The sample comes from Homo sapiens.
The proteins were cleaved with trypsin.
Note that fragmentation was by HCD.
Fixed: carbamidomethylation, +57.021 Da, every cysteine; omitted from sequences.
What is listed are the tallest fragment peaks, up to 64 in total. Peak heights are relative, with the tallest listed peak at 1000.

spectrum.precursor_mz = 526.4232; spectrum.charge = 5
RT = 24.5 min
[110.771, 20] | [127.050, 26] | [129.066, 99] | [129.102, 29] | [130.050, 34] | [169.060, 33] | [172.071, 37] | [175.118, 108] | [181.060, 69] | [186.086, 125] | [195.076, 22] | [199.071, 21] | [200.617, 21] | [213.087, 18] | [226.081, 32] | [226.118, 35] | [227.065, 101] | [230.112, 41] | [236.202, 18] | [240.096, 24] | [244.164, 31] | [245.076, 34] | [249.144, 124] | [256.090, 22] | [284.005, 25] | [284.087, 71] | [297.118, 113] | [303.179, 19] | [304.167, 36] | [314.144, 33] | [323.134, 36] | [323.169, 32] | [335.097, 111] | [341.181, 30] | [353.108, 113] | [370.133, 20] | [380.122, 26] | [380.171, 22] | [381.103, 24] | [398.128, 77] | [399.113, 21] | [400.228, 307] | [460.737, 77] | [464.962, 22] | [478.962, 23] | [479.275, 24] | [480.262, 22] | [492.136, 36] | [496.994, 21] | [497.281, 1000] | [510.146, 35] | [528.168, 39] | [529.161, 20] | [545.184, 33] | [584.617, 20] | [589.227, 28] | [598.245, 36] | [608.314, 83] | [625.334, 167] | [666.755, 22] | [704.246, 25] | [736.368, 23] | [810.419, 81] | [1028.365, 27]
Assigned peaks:
172.071,internal-GN
175.118,y1
186.086,internal-QG
200.617,y3++
226.118,internal-QP
227.065,b2-H2O
230.112,internal-TQ
245.076,b2
249.144,y4++
284.087,b3-H2O
303.179,y2
314.144,internal-QGQ
323.169,internal-QPP
398.128,b4-H2O
399.113,b4-NH3
400.228,y3
497.281,y4
545.184,b5
608.314,y5-NH3
625.334,y5
736.368,y6-NH3
810.419,y7
Suggested sequence: EDGNEEDKENQGDETQGQQPPQR (good, 90%)
Theoretical neutral mass: 2627.0968 Da | Explained intensity: 63% | Bonds covered: 8 of 22 | Protein: Y-box-binding protein 1 (YBX1, P67809) | Taxon: Homo sapiens